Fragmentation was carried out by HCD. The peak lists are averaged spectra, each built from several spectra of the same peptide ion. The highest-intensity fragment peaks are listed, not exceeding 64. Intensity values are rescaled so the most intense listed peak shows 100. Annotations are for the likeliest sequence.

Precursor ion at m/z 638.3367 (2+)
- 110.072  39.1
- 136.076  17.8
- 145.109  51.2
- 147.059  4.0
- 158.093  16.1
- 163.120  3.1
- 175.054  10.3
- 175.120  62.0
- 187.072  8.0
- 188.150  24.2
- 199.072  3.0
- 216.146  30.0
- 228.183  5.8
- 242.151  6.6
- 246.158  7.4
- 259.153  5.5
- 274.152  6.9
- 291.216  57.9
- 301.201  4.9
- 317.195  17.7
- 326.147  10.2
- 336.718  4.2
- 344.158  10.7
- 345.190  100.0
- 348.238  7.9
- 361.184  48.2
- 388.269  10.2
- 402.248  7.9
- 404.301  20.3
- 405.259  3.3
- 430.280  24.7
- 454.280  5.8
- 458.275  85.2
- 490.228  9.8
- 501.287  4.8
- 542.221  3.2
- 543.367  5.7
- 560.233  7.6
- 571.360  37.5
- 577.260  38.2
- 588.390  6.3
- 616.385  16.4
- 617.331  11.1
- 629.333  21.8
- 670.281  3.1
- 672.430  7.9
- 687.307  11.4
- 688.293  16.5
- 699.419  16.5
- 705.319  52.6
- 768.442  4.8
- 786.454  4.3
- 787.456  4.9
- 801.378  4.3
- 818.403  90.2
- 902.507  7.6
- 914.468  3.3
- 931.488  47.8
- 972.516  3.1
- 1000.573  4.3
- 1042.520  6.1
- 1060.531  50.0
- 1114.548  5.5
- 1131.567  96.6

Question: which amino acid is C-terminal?
R = arginine.

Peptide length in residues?
The peptide is 10 residues long.

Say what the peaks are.
345.190 = b2+; 818.403 = y7+; 458.275 = b3+; 175.120 = y1+; 705.319 = y6+; 145.109 = tag ion; 1060.531 = y9+; 361.184 = y3+; 931.488 = y8+; 577.260 = y5+; 571.360 = b4+; 216.146 = b1+; 430.280 = a3+; 188.150 = a1+; 629.333 = p-H2O++; 317.195 = a2+; 688.293 = y6-NH3+; 699.419 = b5+; 158.093 = y1-NH3+; 687.307 = y6-H2O+; 344.158 = y3-NH3+; 490.228 = y4+; 187.072 = internal EG; 560.233 = y5-NH3+; 242.151 = internal LQ; 1042.520 = y9-H2O+; 543.367 = a4+; 768.442 = b6-H2O+; 801.378 = y7-NH3+; 786.454 = b6+; 914.468 = y8-NH3+; 972.516 = b8+

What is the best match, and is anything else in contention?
{"[iTRAQ4plex]-AEILQSEGER": "99%"}

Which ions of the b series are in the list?
b1, b2, b3, b4, b5, b6 and b8.

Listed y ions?
y1, y3, y4, y5, y6, y7, y8 and y9.

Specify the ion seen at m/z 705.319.
m/z 705.319: y6+, the last 6 residues (QSEGER), charge 1+.